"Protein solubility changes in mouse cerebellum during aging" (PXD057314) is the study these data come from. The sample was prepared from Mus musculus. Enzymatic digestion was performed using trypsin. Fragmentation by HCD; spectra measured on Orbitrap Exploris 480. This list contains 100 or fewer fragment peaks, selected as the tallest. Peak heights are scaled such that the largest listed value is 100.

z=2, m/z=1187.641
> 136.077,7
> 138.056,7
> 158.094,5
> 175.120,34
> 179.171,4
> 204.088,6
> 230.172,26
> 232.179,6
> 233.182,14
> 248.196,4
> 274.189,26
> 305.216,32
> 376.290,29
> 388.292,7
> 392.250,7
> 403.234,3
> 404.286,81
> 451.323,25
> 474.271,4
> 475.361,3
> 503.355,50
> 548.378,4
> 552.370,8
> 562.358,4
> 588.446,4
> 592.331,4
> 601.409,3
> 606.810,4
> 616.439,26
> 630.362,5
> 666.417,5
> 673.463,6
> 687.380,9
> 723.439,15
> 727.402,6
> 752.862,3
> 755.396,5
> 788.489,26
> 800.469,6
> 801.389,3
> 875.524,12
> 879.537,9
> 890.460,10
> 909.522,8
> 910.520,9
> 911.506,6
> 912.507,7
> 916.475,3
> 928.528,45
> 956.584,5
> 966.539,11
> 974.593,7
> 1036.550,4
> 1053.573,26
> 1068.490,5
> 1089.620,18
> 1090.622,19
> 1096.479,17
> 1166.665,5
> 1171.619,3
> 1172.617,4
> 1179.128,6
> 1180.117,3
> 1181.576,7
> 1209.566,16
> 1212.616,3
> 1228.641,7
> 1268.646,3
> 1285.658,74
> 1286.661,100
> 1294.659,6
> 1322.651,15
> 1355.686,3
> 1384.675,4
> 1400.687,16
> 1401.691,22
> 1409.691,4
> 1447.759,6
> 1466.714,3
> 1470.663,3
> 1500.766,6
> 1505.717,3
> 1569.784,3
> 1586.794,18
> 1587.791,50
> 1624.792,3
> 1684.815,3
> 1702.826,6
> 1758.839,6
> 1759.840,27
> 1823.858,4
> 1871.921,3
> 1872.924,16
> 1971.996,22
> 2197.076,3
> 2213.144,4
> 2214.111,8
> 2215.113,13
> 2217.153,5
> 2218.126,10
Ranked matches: {"(+304.21)-VVLGDSVDGGGADQLGGVAEVR": "very high"}
Matched intensity: 57%
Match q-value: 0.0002
Protein match: Guided entry of tail-anchored proteins factor CAMLG (Camlg, P49070)
Organism: Mus musculus
Measured neutral mass: 2373.267 Da
Order not fixed by the main ion series: G11-D13, G17-V18
What each peak is:
y1: 175.12
y2: 274.19
y3: 403.23
y4: 474.27
y6: 630.36
y7: 687.38
y8: 800.47
y9: 928.53
y12: 1171.62
y13: 1228.64
y14: 1285.66
y15: 1400.69
y17: 1586.79
y19: 1758.84
y20: 1871.92
b1: 404.29
b2: 503.36
b3: 616.44
b4: 673.46
b5: 788.49
b6: 875.52
b7: 974.59
b8: 1089.62
y1-NH3: 158.09
y9-H2O: 910.52
y9-NH3: 911.51
b7-H2O: 956.58
a1: 376.29
a2: 475.36
a3: 588.45
precursor-NH3(2+): 1179.13
intact tag: 305.22
b8 isotope: 1090.62
y12 isotope: 1172.62
y14 isotope: 1286.66
y15 isotope: 1401.69